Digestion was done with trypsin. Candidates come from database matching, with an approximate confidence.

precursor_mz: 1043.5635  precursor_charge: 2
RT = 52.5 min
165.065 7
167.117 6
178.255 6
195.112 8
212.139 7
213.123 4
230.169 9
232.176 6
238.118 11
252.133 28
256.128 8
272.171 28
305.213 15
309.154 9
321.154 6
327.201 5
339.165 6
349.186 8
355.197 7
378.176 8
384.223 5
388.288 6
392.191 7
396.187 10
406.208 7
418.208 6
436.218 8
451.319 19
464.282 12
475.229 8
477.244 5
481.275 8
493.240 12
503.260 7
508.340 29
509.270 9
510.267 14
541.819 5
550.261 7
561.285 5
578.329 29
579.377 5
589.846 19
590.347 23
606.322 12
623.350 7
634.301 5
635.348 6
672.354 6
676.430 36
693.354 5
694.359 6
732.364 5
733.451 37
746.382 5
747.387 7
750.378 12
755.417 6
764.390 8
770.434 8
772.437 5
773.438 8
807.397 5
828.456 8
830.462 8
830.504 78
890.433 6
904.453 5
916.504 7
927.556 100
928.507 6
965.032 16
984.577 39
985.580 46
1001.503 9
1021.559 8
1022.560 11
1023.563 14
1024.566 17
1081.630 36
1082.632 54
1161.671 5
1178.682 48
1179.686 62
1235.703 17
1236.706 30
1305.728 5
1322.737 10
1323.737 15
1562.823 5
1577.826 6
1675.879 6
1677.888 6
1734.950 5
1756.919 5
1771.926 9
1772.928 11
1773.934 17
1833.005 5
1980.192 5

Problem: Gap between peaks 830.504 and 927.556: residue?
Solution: Spacing 97.052 -> proline (P), residue mass 97.053.

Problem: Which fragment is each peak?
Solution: 927.556 (y(7)), 830.504 (y(6)), 1179.686 (y(10) isotope), 1178.682 (y(10)), 985.580 (y(8) isotope), 984.577 (y(8)), 733.451 (y(5)), 676.430 (y(4)), 1081.630 (y(9)), 508.340 (y(2)), 252.133 (int. GPP), 590.347 (y(10)^2 isotope), 589.846 (y(10)^2), 451.319 (y(1)), 1235.703 (y(11)), 1323.737 (y(12) isotope), 305.213 (cleaved tag), 493.240 (int. PPGPSG), 238.118 (b(3)-H2O), 396.187 (int. PGPSG), 1322.737 (y(12)), 309.154 (int. GPPG), 509.270 (int. PGPSGI), 256.128 (b(3)), 436.218 (int. PPGPS), 349.186 (int. PPGP), 764.390 (b(9)), 355.197 (int. PSGI), 503.260 (int. PPGPPG), 406.208 (int. PGPPG), 392.191 (b(5)-H2O), 890.433 (b(11)-H2O), 339.165 (int. PGPS), 477.244 (int. PPGPAG), 579.377 (y(3)), 746.382 (b(9)-H2O)

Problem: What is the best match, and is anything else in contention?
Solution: TGPPGPSGISGPPGPPGPAGK[TMTpro]
Assignment confidence: 99%
Close rivals: none close